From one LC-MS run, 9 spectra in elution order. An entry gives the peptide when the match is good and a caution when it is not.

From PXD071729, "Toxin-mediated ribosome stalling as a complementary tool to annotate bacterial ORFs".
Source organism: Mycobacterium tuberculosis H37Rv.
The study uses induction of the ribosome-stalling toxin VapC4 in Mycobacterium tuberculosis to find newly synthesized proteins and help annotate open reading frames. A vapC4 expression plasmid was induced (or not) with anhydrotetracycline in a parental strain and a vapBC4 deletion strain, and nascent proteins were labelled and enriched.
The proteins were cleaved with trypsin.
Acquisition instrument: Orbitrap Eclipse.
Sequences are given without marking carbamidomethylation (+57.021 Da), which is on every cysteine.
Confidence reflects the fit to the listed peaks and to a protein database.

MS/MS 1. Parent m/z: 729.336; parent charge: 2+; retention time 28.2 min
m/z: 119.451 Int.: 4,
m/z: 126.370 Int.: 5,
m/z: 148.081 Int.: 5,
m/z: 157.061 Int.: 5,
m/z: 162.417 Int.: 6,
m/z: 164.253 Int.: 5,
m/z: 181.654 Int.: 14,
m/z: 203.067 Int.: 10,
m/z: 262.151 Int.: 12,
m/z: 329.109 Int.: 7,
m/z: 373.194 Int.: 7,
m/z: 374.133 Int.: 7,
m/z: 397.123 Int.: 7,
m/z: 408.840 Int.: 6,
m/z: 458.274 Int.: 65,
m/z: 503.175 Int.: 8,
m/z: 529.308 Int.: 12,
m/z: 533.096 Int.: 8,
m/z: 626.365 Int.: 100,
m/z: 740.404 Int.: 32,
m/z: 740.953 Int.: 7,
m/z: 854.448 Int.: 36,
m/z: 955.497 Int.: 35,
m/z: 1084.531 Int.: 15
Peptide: SDGNETNNPAPVSR - firm
Modified residues: none
Labelled peaks:
- b2, 203.067
- y2, 262.151
- b4, 374.133
- y4, 458.274
- b5, 503.175
- y5, 529.308
- y6, 626.365
- y7, 740.404
- y8, 854.448
- y9, 955.497
- y10, 1084.531

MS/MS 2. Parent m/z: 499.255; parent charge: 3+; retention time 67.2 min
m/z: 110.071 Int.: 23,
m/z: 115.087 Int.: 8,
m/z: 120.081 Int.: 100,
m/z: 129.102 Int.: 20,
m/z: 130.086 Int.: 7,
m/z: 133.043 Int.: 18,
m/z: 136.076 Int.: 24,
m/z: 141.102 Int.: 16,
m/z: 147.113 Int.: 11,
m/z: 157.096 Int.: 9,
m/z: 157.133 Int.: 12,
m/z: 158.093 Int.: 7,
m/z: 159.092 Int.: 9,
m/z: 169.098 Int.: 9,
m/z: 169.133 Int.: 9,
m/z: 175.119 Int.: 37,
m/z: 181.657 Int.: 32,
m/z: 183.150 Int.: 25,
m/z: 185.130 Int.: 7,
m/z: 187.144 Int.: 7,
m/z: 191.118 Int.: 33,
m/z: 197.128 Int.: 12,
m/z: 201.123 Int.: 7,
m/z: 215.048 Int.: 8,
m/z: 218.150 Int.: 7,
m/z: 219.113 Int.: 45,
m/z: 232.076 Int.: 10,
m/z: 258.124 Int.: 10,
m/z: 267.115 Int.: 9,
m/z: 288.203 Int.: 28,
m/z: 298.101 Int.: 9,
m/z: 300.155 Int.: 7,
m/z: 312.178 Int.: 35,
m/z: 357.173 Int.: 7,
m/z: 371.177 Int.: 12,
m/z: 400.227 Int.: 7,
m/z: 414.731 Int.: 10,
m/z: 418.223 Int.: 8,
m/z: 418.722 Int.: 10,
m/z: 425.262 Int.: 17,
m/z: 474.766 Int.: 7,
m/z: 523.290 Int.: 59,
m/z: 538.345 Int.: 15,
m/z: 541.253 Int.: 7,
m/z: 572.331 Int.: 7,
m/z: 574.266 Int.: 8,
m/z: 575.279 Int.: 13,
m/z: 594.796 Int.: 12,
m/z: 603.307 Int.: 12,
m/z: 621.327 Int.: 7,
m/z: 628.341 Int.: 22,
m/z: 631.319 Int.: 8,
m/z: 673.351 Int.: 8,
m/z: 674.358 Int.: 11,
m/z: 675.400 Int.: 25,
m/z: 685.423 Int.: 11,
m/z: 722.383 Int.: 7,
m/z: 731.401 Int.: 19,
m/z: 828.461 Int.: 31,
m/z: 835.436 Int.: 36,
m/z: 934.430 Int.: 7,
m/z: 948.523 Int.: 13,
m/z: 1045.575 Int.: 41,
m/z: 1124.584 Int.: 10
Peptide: FAACPICHLHLR at M+1 - firm
Modified residues: only the fixed ones
Labelled peaks:
- imm H, 110.071
- imm F, 120.081
- imm C(cam), 133.043
- y1-NH3, 158.093
- y1, 175.119
- a2, 191.118
- b2, 219.113
- internal AC, 232.076
- y2, 288.203
- internal CPI, 371.177
- y6^2, 418.223
- y6^2 iso1, 418.722
- y3, 425.262
- y7^2, 474.766
- y8^2, 523.290
- y4, 538.345
- y9-NH3^2, 594.796
- y9^2, 603.307
- y5, 675.400
- y6, 835.436
- y7, 948.523
- y8, 1045.575

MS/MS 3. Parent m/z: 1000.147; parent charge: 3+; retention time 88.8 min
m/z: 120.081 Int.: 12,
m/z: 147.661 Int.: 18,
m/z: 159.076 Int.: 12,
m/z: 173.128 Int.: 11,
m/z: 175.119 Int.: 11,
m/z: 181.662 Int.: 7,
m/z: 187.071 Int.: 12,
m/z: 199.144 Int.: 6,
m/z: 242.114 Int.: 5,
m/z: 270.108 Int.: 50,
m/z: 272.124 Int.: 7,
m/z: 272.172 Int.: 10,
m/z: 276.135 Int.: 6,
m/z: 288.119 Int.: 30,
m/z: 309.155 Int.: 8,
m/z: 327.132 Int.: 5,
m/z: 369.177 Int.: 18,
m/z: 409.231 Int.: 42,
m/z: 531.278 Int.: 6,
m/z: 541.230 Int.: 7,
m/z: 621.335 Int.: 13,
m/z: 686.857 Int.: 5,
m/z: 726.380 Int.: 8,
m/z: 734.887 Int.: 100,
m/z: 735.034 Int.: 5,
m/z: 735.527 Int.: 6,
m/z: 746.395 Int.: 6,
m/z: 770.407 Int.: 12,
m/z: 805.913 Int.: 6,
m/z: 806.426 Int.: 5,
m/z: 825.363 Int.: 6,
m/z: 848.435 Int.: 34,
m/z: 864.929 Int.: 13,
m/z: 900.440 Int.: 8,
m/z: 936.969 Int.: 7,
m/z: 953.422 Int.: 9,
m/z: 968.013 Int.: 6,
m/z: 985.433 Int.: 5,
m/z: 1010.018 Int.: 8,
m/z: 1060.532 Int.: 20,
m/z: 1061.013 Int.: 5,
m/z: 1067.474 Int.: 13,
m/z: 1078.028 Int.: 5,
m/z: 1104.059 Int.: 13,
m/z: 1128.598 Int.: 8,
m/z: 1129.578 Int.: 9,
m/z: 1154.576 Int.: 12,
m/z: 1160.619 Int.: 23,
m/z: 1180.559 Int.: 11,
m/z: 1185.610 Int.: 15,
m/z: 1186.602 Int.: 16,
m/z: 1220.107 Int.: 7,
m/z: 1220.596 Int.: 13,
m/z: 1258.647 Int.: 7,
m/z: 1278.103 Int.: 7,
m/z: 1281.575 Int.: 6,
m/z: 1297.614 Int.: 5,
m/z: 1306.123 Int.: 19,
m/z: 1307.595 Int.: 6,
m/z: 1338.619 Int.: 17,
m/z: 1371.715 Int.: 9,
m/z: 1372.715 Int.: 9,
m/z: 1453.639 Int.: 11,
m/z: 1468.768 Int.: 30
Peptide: DATVGDMTSTFNFAAPPNPSKPNLDHPR at M+1 - firm
Modified residues: none
Labelled peaks:
- imm F, 120.081
- a2, 159.076
- y1, 175.119
- b2, 187.071
- b3-H2O, 270.108
- internal VGD, 272.124
- y2, 272.172
- b3, 288.119
- internal PPN, 309.155
- b4-H2O, 369.177
- y3, 409.231
- b6-H2O, 541.230
- internal PPNPSK, 621.335
- y13-NH3^2, 726.380
- y13^2, 734.887
- y14^2, 770.407
- y7, 848.435
- y18^2, 1010.018
- y19^2, 1060.532
- y20^2, 1104.059
- y21^2, 1154.576
- y10, 1160.619
- y22^2, 1220.107
- y24-NH3^2, 1297.614
- y24^2, 1306.123
- y12, 1371.715
- y12 iso1, 1372.715
- y13, 1468.768

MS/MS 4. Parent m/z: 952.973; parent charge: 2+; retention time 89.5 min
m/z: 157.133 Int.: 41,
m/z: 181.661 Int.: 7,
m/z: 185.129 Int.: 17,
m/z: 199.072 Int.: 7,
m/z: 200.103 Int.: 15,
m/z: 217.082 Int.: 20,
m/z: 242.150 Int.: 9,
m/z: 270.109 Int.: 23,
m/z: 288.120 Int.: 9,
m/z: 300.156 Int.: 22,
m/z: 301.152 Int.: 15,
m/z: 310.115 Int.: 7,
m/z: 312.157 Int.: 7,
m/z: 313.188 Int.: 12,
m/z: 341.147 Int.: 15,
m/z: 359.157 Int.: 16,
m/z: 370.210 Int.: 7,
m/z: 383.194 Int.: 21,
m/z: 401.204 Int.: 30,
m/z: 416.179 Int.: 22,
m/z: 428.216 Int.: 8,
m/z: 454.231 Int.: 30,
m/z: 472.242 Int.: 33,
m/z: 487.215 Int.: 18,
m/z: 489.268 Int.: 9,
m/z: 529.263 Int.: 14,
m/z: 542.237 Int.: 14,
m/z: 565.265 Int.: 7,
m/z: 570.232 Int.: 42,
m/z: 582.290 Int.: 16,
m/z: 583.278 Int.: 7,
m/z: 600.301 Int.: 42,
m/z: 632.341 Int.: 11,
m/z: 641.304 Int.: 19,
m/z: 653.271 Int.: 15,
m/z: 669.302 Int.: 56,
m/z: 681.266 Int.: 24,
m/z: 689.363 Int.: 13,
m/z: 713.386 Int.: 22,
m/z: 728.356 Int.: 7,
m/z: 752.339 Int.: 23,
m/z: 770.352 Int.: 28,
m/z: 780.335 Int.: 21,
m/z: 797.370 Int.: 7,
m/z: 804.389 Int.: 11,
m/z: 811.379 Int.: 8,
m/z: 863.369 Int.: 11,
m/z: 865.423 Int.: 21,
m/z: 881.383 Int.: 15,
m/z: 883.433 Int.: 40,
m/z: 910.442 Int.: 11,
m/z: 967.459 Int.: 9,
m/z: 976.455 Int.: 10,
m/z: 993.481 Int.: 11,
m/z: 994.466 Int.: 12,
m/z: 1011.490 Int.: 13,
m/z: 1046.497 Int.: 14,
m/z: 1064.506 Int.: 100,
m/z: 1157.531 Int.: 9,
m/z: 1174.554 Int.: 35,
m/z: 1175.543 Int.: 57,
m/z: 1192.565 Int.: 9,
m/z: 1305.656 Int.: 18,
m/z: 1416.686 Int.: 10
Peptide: AIDTAQIQPYDGHVTLY - firm
Modified residues: none
Labelled peaks:
- a2, 157.133
- b2, 185.129
- internal DT-H2O, 199.072
- internal AQ, 200.103
- internal DT, 217.082
- internal QI, 242.150
- internal DTA-H2O, 270.109
- internal DTA, 288.120
- b3, 300.156
- internal TAQ, 301.152
- internal DGH, 310.115
- internal AQI, 313.188
- internal QIQ, 370.210
- b4-H2O, 383.194
- b4, 401.204
- internal DTAQ, 416.179
- b5-H2O, 454.231
- b5, 472.242
- internal PYDGH, 570.232
- b6-H2O, 582.290
- b6-NH3, 583.278
- b6, 600.301
- y5, 632.341
- internal PYDGHV, 669.302
- y6, 689.363
- b7, 713.386
- y7, 804.389
- y8, 967.459
- y9-H2O, 1046.497
- y9, 1064.506
- y10-H2O, 1174.554
- y10-NH3, 1175.543
- y10, 1192.565
- y11, 1305.656
- y12-NH3, 1416.686

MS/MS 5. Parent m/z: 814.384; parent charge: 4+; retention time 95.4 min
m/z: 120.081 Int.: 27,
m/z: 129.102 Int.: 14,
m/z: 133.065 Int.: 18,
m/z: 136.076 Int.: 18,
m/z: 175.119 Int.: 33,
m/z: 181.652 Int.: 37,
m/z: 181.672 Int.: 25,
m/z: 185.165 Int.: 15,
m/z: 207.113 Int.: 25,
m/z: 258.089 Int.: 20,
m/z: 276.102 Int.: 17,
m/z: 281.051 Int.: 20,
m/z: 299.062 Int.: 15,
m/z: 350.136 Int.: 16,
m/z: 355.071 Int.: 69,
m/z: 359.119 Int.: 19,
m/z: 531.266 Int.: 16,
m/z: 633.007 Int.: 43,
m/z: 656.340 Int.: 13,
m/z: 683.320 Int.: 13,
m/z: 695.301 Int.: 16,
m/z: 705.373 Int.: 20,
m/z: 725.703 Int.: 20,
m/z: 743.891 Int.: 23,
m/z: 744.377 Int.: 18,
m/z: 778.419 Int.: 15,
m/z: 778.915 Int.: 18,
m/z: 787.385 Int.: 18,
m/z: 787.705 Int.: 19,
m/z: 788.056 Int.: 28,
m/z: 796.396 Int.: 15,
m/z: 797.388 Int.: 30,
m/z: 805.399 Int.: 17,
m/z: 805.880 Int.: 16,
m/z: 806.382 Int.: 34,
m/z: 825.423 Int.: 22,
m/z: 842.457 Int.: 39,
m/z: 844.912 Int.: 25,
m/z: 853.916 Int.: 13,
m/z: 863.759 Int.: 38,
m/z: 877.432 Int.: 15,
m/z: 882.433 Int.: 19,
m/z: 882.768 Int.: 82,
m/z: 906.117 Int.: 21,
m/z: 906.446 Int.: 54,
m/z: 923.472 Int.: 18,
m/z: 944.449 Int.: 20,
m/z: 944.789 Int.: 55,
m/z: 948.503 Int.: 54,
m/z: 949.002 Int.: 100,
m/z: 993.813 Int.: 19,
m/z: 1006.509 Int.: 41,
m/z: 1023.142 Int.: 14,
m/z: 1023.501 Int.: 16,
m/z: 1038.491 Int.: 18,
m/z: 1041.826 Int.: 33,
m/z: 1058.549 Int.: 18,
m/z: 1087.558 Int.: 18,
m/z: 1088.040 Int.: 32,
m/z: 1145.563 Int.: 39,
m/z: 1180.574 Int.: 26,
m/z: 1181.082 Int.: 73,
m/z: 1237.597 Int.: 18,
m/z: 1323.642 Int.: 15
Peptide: MGSFDAGDIADYDPDKFVALCSERPAIHR at M+1 - good
Modified residues: only the fixed ones
Labelled peaks:
- imm F, 120.081
- imm Y, 136.076
- y1, 175.119
- b3-H2O, 258.089
- b3, 276.102
- y13^2, 778.419
- y13^2 iso1, 778.915
- y20^3, 787.385
- y14^2, 842.457
- y23^3, 882.433
- y23^3 iso1, 882.768
- y24^3, 906.117
- y24^3 iso1, 906.446
- y25^3, 944.449
- y25^3 iso1, 944.789
- y16^2, 948.503
- y16^2 iso1, 949.002
- y18^2, 1087.558
- y20^2, 1180.574
- y20^2 iso1, 1181.082

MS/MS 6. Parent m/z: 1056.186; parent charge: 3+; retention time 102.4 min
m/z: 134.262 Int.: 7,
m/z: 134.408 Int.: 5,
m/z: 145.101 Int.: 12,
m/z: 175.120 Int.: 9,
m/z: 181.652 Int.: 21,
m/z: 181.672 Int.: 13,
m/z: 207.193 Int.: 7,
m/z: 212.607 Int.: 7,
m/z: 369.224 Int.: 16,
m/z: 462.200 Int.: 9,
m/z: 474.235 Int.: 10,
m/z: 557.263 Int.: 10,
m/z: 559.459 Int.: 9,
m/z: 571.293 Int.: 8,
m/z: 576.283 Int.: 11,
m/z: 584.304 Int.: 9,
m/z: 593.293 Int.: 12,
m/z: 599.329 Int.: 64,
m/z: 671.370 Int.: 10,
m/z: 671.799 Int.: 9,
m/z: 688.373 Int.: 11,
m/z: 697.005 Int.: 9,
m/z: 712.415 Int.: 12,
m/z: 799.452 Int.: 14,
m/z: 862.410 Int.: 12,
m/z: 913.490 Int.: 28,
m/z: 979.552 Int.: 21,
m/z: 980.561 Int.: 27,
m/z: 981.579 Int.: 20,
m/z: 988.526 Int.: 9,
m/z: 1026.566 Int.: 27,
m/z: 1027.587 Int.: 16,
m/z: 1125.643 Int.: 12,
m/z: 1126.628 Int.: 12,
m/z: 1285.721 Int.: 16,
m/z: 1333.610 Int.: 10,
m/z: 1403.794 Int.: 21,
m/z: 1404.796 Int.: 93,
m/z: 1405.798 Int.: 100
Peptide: STEFAEQIRGDTDGYGVDVVLNSLPGAAQR at M+1 - tentative
Labelled peaks:
- y1, 175.120
- y6, 599.329
- y7, 712.415
- y8, 799.452
- y9, 913.490
- y10, 1026.566
- y11, 1125.643

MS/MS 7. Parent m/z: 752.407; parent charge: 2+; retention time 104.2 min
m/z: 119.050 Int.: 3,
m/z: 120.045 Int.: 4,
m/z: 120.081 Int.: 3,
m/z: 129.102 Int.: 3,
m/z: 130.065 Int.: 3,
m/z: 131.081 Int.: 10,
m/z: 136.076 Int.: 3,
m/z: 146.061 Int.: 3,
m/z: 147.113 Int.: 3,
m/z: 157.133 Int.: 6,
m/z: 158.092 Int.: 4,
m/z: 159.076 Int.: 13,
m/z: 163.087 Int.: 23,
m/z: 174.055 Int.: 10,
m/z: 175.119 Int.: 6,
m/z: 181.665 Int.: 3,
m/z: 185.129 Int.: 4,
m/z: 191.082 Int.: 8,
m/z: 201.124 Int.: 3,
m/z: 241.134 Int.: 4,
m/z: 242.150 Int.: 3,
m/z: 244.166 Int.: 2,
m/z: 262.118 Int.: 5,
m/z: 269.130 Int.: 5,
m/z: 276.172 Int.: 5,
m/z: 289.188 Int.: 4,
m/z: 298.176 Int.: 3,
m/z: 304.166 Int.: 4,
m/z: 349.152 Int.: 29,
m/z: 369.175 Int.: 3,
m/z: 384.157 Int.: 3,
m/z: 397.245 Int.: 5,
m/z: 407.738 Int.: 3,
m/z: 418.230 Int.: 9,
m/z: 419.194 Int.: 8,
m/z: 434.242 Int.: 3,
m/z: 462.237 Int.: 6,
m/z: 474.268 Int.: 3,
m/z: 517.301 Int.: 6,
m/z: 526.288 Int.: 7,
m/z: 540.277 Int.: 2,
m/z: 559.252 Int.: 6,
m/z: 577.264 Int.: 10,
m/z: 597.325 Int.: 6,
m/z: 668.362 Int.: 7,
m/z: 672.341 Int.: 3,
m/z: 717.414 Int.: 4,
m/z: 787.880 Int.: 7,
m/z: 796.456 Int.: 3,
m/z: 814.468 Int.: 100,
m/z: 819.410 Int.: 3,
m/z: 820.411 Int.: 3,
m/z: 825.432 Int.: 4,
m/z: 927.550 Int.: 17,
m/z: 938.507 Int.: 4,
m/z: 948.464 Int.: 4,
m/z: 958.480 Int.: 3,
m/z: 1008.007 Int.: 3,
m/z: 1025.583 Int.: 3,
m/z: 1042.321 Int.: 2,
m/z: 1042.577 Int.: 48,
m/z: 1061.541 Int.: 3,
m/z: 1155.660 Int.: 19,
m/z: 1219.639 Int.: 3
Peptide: SAW(kyn)LDIPSLVEAAK - good
Modified residues: oxidation to kynurenine on W3
Labelled peaks:
- y1-H2O, 129.102
- a2, 131.081
- y1, 147.113
- b2, 159.076
- y2-NH3, 201.124
- internal AW(kyn), 262.118
- internal W(kyn)L-CO, 276.172
- y3, 289.188
- internal IPS, 298.176
- internal W(kyn)L, 304.166
- b3, 349.152
- internal PSLV, 397.245
- y8^2, 407.738
- y4, 418.230
- internal W(kyn)LD, 419.194
- a4, 434.242
- b4, 462.237
- y5, 517.301
- internal PSLVE, 526.288
- b5-H2O, 559.252
- b5, 577.264
- internal PSLVEA, 597.325
- b6-H2O, 672.341
- y7, 717.414
- y8-H2O, 796.456
- y8, 814.468
- y9, 927.550
- y10, 1042.577
- y11, 1155.660

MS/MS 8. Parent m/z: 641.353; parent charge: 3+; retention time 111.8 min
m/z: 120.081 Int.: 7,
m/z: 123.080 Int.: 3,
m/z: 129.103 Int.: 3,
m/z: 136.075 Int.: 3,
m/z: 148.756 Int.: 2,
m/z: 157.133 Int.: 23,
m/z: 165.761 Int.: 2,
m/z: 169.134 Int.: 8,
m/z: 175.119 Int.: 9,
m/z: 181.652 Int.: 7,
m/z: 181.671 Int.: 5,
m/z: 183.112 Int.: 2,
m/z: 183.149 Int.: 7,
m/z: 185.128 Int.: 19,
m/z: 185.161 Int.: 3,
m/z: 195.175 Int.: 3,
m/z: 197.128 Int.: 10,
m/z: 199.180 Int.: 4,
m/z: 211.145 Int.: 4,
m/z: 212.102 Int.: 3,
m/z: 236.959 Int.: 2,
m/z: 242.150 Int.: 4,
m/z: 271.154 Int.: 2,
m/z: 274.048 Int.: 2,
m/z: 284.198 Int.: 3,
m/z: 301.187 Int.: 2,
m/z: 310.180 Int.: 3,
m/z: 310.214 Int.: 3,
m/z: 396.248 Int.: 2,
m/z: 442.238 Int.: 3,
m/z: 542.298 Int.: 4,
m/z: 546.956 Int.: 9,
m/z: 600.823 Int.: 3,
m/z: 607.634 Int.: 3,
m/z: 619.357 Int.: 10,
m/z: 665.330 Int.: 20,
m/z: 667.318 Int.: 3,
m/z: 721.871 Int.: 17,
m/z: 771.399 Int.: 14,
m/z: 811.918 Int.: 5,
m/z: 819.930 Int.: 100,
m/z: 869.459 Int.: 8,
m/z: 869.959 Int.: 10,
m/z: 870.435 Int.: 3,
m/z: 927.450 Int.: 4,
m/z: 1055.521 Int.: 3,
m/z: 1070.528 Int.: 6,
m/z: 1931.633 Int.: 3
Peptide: ALVPVLPSVEEFPYAIR plus a sodium ion in place of a proton (+21.982 Da), site not determined - tentative
Labelled peaks:
- imm F, 120.081
- imm Y, 136.075
- a2, 157.133
- internal VP-CO, 169.134
- y1, 175.119
- internal LP-CO, 183.149
- b2, 185.128
- internal VP, 197.128
- internal LP, 211.145
- b3, 284.198
- y5^2, 310.180
- internal LVP, 310.214
- y14^3, 546.956
- y5, 619.357
- y11^2, 665.330
- y12^2, 721.871
- y13^2, 771.399
- y14^2, 819.930
- y15^2, 869.459
- y15^2 iso1, 869.959

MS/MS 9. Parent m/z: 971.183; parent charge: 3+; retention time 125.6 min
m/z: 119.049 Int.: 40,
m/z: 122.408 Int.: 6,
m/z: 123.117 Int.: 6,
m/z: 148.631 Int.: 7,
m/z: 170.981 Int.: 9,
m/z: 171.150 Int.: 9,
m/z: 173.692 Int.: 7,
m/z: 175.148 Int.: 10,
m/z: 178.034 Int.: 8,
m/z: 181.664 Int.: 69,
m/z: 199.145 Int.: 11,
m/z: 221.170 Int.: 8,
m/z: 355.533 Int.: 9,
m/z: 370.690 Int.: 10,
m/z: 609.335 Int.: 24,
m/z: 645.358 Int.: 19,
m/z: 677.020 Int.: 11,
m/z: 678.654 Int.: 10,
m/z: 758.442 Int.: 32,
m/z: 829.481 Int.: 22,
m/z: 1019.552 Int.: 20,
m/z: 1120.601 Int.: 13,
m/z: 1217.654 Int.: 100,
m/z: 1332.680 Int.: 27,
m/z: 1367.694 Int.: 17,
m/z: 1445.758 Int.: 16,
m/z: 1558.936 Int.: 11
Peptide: VVLGSPLAGESLDEVLDPTW(kyn)AIEEIVR - tentative
Labelled peaks:
- a2, 171.150
- b2, 199.145
- y10^2, 609.335
- y5, 645.358
- y6, 758.442
- y7, 829.481
- y8, 1019.552
- y9, 1120.601
- y10, 1217.654
- y11, 1332.680
- y12, 1445.758